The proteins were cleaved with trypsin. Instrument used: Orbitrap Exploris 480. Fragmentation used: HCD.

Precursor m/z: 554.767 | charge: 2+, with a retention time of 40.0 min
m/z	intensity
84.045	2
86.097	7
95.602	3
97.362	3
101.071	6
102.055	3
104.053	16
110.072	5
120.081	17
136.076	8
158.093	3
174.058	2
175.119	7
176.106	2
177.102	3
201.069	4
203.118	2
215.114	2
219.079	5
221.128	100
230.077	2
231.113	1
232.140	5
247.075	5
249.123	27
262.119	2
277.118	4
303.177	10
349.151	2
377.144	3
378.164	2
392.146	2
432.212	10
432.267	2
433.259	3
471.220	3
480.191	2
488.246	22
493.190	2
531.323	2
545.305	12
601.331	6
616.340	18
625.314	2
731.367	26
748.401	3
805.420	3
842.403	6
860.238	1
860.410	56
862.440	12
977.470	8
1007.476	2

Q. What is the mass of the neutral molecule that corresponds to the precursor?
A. 1107.519 Da = 2 × (m/z − 1.00728).

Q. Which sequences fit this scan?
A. TFEDALEAGR, almost certain

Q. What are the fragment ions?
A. a2 = 221.128, y8 = 860.410, b2 = 249.123, y7 = 731.367, y6 = 616.340, immonium F = 120.081, y5 = 545.305, y3 = 303.177, y1 = 175.119, immonium L/I = 86.097, y8-H2O = 842.403, y2 = 232.140, internal FE = 277.118, immonium E = 102.055, y1-NH3 = 158.093, internal FED = 392.146, immonium E-H2O = 84.045, y2-NH3 = 215.114, b4 = 493.190, y9 = 1007.476, b3 = 378.164, b2-H2O = 231.113